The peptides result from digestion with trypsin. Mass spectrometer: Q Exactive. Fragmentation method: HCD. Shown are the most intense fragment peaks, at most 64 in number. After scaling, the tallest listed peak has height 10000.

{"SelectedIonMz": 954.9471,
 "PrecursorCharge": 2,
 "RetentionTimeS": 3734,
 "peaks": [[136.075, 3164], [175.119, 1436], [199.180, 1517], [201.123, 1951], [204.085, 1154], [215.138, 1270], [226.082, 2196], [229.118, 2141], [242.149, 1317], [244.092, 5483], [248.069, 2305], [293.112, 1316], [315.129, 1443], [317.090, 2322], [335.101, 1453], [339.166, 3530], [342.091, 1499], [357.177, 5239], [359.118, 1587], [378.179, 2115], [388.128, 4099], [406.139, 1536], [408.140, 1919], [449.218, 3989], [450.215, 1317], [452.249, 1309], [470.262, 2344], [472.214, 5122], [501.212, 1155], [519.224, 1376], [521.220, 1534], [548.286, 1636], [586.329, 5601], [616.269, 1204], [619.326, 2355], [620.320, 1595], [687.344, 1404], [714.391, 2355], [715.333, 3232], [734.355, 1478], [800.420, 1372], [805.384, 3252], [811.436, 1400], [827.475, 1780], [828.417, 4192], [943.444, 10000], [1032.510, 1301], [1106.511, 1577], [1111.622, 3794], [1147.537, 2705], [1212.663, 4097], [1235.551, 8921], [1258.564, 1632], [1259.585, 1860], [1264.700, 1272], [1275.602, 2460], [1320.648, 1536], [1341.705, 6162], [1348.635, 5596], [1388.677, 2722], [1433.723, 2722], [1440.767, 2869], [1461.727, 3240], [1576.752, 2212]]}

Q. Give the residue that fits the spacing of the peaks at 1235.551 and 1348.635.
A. Observed difference: 113.084. Matching residue: leucine or isoleucine (L/I). Residue mass: 113.084.

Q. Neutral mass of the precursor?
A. Taking the proton mass 1.00728 off the m/z and then multiplying by 2 gives 1907.880 Da.

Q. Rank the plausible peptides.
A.
  RAEDGSVIDYELIDQDA (prob. 0.99)

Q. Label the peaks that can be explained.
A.
136.075: immonium Y
315.129: y3-H2O
357.177: int IDQ
359.118: int DQD
408.140: int DYE
470.262: int LIDQ
472.214: b4
521.220: int IDYE
616.269: b6
687.344: a7
715.333: b7
800.420: a8
828.417: b8
943.444: b9
1106.511: b10
1235.551: b11
1275.602: y11-H2O
1320.648: a12
1348.635: b12
1433.723: a13
1461.727: b13
1576.752: b14

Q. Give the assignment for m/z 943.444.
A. The ion b9 accounts for m/z 943.444: the first 9 residues (RAEDGSVID), charge 1+.

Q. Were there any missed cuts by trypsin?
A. No cut occurred after R1, so the count is 1.

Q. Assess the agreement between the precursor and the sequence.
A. The calculated m/z equals 954.9447; accordingly, the error equals +2.5 ppm.